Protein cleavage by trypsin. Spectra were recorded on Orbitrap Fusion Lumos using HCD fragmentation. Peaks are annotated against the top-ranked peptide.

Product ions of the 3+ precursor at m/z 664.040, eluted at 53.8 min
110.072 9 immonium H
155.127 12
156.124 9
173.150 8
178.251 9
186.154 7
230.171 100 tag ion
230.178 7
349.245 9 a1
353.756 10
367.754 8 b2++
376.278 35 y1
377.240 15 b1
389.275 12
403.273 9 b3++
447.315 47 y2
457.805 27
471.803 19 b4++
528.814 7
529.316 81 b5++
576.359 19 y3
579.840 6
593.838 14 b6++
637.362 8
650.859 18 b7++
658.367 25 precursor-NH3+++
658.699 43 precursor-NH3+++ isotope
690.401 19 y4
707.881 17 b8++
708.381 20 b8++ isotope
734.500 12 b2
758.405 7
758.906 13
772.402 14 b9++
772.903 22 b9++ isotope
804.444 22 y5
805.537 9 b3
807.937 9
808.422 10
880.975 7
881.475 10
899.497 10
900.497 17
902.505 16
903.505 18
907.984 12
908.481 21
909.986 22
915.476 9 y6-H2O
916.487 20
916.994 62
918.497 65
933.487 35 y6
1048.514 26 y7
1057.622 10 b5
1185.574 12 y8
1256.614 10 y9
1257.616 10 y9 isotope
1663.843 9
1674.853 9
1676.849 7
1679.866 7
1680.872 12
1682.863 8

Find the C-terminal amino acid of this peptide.
That is lysine (K).

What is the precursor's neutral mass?
Evaluating 3 × (m/z − 1.00728) gives 1989.098 Da.

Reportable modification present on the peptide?
Yes, list a TMT 6/10/11-plex tag on the N-terminus, a TMT 6/10/11-plex tag on K2 and a TMT 6/10/11-plex tag on K11.

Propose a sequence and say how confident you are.
(tmt)-FK(tmt)AHDENNEAK(tmt) (confidence 0.99)

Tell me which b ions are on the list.
b1, b2, b3, b4, b5, b6, b7, b8 and b9.

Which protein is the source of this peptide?
Small ribosomal subunit protein uS17 (rpsQ, B8G1X5), residues 45 to 55.

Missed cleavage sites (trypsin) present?
1; cleavage was missed after K2.